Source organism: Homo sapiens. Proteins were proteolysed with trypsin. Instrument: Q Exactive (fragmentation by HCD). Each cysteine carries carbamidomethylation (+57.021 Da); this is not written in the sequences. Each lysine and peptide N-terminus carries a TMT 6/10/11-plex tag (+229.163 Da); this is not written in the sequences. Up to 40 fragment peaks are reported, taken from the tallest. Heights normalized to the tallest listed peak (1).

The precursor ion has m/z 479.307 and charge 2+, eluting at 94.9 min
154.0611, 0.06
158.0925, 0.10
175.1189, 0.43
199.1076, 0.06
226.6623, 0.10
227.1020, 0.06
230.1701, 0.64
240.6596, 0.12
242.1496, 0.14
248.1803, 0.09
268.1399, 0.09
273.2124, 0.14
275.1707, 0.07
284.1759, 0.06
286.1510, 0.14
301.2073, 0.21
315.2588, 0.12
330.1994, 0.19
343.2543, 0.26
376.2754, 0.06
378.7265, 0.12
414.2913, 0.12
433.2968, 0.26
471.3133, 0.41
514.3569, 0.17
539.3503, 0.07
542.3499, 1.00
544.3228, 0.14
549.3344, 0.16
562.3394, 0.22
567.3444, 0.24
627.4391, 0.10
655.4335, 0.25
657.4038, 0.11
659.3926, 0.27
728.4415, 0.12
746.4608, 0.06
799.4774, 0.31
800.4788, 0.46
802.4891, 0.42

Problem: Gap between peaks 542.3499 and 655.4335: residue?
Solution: The gap amounts to 113.0836; the matching residue is leucine or isoleucine (L/I) at residue mass 113.0841.

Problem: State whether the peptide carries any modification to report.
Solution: No modifications to list.

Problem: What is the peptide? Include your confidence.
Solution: ALGAIQR
Confidence: 0.99

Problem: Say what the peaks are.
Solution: 542.35 b4, 230.17 intact tag, 175.12 y1, 471.31 b3, 655.43 b5, 301.21 b1, 514.36 a4, 286.15 y2-NH3, 273.21 a1, 544.32 y5, 242.15 int LGA, 414.29 b2, 657.40 y6, 158.09 y1-NH3, 627.44 a5

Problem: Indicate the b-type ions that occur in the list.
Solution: b1, b2, b3, b4 and b5.

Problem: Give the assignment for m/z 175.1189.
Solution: What appears at m/z 175.1189 is y1, namely the last residue (R), charge 1+.

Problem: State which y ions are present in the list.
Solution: y1, y5 and y6.